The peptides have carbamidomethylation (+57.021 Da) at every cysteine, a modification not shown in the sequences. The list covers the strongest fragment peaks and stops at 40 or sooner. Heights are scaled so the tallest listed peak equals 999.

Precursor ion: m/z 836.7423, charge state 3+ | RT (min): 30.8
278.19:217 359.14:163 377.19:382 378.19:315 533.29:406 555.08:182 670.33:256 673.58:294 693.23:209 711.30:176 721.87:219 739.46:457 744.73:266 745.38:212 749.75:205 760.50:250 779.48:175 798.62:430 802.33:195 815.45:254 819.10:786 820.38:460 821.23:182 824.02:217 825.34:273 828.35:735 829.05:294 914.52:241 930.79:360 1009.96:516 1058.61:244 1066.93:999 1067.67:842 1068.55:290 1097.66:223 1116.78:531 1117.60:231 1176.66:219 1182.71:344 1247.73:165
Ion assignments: 533.29: y5+, 670.33: y6+ +H, 1097.66: y10+, 749.75: y14++, 278.19: b2+ +NY, 745.38: b21+++, 359.14: b3-H2O+ or y3-H2O+, 377.19: y3+ or b3+, 711.30: y20+++ or b20+++, 798.62: y22+++ or y7+, 1066.93: y20++ or b20++
Putative peptide: NYVN[Deamidated]GSTHHAVMVAEVQHGVTTR
Match probability: 50%
Alternatives: N[Deamidated]YVNGSTHHAVMVAEVQHGVTTR (5%)
Too few site-determining ions to place the modification firmly.

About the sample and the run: Sample organism: Cutibacterium granulosum DSM 20700. Proteins were subjected to digestion with trypsin. Acquired on Orbitrap Fusion Lumos with CID. Fragment tolerance: 0.5 m/z.